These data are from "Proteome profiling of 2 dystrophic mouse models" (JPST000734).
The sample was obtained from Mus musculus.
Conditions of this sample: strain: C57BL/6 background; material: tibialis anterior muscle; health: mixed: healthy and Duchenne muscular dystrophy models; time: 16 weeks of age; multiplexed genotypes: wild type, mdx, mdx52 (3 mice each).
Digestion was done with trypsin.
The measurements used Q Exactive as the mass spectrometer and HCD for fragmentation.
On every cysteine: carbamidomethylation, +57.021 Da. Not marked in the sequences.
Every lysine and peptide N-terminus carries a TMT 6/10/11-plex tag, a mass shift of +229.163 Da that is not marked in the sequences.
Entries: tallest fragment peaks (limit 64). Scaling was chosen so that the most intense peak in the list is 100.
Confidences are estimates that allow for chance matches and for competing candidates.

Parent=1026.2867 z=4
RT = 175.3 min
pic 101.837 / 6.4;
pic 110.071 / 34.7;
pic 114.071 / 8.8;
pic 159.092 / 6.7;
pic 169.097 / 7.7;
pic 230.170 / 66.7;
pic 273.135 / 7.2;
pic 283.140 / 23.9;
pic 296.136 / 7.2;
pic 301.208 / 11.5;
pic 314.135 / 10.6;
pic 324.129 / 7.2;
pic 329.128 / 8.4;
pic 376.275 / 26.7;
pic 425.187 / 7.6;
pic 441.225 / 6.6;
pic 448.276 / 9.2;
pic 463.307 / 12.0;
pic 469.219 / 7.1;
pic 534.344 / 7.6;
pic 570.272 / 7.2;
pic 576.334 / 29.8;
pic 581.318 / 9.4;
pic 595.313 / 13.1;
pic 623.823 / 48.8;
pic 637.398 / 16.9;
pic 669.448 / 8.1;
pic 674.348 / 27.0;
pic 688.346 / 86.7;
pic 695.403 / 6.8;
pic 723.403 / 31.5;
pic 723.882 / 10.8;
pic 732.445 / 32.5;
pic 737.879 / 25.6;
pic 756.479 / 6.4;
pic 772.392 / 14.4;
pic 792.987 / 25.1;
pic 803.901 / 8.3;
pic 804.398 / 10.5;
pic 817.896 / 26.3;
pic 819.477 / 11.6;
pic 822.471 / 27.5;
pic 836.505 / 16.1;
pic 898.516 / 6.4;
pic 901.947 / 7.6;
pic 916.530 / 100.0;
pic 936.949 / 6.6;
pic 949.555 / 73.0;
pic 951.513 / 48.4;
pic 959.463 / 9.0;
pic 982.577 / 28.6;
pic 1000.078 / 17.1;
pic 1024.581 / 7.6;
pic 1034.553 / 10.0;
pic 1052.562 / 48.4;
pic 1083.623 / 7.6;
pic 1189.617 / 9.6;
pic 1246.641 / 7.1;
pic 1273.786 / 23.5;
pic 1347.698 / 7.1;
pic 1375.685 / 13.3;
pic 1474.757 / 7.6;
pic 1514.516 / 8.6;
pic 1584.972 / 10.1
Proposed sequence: AFQFVETHGEVCPAN[Deamidated]WTPESPTIKPSPTASK (0.70) / AFQFVETHGEVCPANWTPESPTIKPSPTASK selected as M+1 (0.25)
Either deamidation, or the instrument picked a heavier isotope.
Measured neutral mass: 4101.118 Da
Identified fragments, taking the likeliest candidate: Imm-H at 110.071 | Imm-W at 159.092 | internal PA at 169.097 | tag ion at 230.170 | internal THG at 296.136 | b(1) at 301.208 | internal PES at 314.135 | internal HGE at 324.129 | internal CPA at 329.128 | y(1) at 376.275 | b(2) at 448.276 | y(2) at 463.307 | y(3) at 534.344 | b(3) at 576.334 | b(8)++ at 595.313 | b(9)++ at 623.823 | y(8)++ at 637.398 | internal PTIK at 669.448 | b(10)++ at 688.346 | a(4) at 695.403 | b(4) at 723.403 | y(5) at 732.445 | b(11)++ at 737.879 | y(11)++ at 792.987 | b(12)++ at 817.896 | y(6) at 819.477 | b(5) at 822.471 | y(12)++ at 836.505 | y(7)-H2O at 898.516 | b(14)++ at 901.947 | y(7) at 916.530 | y(14)++ at 949.555 | b(6) at 951.513 | y(15)++ at 1000.078 | b(7)-H2O at 1034.553 | b(7) at 1052.562 | b(8) at 1189.617 | b(9) at 1246.641 | y(8) at 1273.786 | a(10) at 1347.698 | b(10) at 1375.685 | b(11) at 1474.757 | y(11) at 1584.972